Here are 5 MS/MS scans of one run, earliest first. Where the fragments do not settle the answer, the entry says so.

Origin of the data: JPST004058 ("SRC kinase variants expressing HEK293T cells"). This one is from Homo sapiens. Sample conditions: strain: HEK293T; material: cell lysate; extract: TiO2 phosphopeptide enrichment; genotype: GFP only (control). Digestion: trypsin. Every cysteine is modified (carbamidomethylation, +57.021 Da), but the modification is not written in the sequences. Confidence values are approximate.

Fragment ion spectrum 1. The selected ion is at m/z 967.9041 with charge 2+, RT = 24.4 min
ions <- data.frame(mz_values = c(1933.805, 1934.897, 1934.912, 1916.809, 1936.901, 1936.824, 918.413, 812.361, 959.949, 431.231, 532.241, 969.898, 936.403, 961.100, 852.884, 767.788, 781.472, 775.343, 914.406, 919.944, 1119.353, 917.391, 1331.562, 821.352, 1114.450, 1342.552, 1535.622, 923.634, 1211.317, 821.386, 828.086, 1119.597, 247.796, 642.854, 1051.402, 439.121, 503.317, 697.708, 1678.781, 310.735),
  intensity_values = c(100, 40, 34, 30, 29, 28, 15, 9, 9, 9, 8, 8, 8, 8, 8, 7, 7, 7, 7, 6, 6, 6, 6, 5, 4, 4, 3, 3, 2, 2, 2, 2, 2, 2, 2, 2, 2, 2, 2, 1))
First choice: EISS(ph)PARPCSFEEAM(ox)K (about even, 40%) / EIS(ph)SPARPCSFEEAM(ox)K (less likely, 20%) / something else (about even, 40%)
Localization is not certain.
Peak annotations, assuming the first: 821.352: b7, 918.413: b8, 1114.450: y9

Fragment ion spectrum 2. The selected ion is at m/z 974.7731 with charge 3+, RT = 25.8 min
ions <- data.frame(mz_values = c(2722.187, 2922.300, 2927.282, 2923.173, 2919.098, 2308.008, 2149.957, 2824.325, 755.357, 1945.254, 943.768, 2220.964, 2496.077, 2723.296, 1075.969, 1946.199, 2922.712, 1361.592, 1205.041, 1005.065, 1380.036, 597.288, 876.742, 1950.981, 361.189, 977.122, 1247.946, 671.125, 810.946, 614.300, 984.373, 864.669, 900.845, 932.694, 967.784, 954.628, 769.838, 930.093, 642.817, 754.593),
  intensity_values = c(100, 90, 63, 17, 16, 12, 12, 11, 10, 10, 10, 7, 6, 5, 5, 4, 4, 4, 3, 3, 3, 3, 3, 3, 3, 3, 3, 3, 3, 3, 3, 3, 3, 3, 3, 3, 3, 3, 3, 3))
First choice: SLPESTSAPASGPSDGS(ph)PQPCTHPPGPVK (about even, 50%) / SLPESTSAPASGPSDGSPQPCT(ph)HPPGPVK (less likely, 35%) / something else (less likely, 15%)
Localization is not certain.
Peak annotations, assuming the first: 597.288: b6-H2O, 755.357: b8-H2O, 769.838: y14^2+, 1205.041: y24^2+, 1361.592: y27^2+, 2149.957: y21, 2220.964: y22, 2308.008: y23, 2496.077: y25, 2722.187: y27, 2922.300: p

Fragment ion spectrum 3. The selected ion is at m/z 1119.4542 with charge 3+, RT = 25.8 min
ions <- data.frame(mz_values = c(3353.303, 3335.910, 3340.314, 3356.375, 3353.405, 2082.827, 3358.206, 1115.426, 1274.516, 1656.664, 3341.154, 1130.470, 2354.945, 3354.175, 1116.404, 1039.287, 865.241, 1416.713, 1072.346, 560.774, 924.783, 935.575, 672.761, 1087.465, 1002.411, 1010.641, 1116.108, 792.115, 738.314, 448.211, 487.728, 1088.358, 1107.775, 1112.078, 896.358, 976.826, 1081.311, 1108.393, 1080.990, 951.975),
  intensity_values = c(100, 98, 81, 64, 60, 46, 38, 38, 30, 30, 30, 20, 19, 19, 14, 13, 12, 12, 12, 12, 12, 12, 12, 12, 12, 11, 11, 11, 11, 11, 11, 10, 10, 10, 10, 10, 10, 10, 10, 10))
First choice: (pyro)-QPGSTAQYDAGAGSPEAEPTDSDS(ph)PPSSSADASR (about even, 45%) / (pyro)-QPGSTAQYDAGAGSPEAEPTDS(ph)DSPPSSSADASR (less likely, 10%) / something else (about even, 45%)
Localization is not certain.
Peak annotations, assuming the first: 448.211: y4, 487.728: y10^2+, 1002.411: b10, 1130.470: b12, 1274.516: b14, 1656.664: y16, 2082.827: y20, 2354.945: y24

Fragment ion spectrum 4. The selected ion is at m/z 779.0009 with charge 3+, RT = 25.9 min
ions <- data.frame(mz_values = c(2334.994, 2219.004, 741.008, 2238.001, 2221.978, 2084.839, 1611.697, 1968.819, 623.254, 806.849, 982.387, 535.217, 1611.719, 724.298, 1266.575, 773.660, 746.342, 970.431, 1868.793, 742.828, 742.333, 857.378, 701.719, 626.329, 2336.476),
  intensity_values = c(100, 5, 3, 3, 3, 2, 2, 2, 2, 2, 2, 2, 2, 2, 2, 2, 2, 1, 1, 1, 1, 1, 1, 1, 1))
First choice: LHDFLAHSSEESEETSS(ph)PPR (more likely than not, 70%) / LHDFLAHSSEESEETS(ph)SPPR (less likely, 15%)
Localization is not certain.
Peak annotations, assuming the first: 535.217: y9^2+, 623.254: y5, 626.329: b5, 724.298: y6, 746.342: p-H3PO4^3+, 982.387: y8, 1266.575: b11, 1611.697: b14, 1868.793: b17-H3PO4, 2084.839: y18, 2334.994: p

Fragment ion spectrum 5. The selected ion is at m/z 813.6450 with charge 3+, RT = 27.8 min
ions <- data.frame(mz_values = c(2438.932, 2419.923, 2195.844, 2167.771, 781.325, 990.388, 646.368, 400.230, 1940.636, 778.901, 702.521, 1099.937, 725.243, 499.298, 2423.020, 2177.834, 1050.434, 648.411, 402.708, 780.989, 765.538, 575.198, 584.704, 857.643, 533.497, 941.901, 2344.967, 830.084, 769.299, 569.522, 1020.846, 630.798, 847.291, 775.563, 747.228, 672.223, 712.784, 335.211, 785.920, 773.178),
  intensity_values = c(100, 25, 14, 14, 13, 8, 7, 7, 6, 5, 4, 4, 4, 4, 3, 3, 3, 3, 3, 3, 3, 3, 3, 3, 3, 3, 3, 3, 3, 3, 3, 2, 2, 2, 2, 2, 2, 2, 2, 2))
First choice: NESEDNKFSDDS(ph)DDDFVQPR (about even, 50%) / NESEDNKFS(ph)DDSDDDFVQPR (about even, 40%)
Localization is not certain.
Peak annotations, assuming the first: 400.230: y3, 499.298: y4, 575.198: b5, 646.368: y5, 780.989: p-H3PO4^3+, 990.388: y16^2+, 1940.636: b16, 2167.771: b18, 2177.834: y18-H2O, 2195.844: y18, 2438.932: p